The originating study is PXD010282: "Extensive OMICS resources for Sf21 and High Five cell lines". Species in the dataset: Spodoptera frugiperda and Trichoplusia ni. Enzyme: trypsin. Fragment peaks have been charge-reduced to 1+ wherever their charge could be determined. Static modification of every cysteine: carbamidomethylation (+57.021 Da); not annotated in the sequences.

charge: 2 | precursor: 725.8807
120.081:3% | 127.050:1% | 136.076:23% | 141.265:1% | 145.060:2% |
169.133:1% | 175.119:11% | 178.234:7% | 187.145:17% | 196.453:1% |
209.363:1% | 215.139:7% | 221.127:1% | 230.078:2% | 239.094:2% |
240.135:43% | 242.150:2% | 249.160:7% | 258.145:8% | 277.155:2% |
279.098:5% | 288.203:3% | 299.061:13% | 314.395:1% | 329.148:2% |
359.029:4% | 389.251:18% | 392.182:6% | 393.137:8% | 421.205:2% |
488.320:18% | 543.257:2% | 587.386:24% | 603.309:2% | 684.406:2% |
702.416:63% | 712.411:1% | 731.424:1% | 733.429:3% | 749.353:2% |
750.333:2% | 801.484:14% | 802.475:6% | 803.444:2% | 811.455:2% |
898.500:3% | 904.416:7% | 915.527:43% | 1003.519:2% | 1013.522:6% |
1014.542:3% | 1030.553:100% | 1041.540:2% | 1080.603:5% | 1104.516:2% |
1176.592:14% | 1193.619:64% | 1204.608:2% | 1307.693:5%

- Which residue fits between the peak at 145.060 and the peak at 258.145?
  That is a gap of 113.085, so it matches leucine or isoleucine (L/I) (residue mass 113.084).

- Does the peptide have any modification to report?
  Yes; carbamylation on the N-terminus.

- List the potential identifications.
  [Carbamyl]-TLYDNVDVVTIR [90%]

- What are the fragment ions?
  Y immonium at 136.08, b1 at 145.06, y1 at 175.12, internal-TI-28 at 187.15, internal-TI at 215.14, internal-DN at 230.08, b2-18 at 240.14, internal-LY-28 at 249.16, b2 at 258.15, internal-LY at 277.16, internal-YD at 279.10, y2 at 288.20, internal-DNV at 329.15, y3 at 389.25, internal-LYD at 392.18, b3 at 421.21, y4 at 488.32, y5 at 587.39, y6-18 at 684.41, y6 at 702.42, b6 at 749.35, y7 at 801.48, y8-17 at 898.50, y8 at 915.53, y9-17 at 1013.52, y9 at 1030.55, y10-17 at 1176.59, y10 at 1193.62